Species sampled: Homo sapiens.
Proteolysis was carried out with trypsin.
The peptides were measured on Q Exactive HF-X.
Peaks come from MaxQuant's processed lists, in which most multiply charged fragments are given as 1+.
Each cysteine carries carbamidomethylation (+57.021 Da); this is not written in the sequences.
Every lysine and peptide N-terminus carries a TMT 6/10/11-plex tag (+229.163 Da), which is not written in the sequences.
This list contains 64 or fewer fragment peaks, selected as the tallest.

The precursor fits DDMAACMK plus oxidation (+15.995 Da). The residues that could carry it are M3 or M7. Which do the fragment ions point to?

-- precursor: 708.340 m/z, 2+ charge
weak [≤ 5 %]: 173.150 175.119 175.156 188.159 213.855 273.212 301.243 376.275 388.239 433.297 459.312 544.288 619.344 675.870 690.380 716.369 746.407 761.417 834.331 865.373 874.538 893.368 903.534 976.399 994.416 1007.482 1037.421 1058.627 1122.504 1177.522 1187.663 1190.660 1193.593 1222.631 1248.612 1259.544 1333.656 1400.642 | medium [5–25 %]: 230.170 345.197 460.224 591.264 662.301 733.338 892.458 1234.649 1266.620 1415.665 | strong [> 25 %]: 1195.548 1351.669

A modification at M7 accounts for b3 at 591.264, b4 at 662.301 and b5 at 733.338, whereas one at M3 does not. The modification resides on M7; written in full, DDMAACM[Oxidation]K.

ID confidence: 0.99
Assigned peaks:
376.275  y1
345.197  b1
460.224  b2
591.264  b3
662.301  b4
733.338  b5
893.368  b6
459.312  y2-64
619.344  y3-64
690.380  y4-64
761.417  y5-64
892.458  y6-64
1007.482  y7-64
976.399  b7-64
865.373  a6
1415.665  parent
230.170  cleaved tag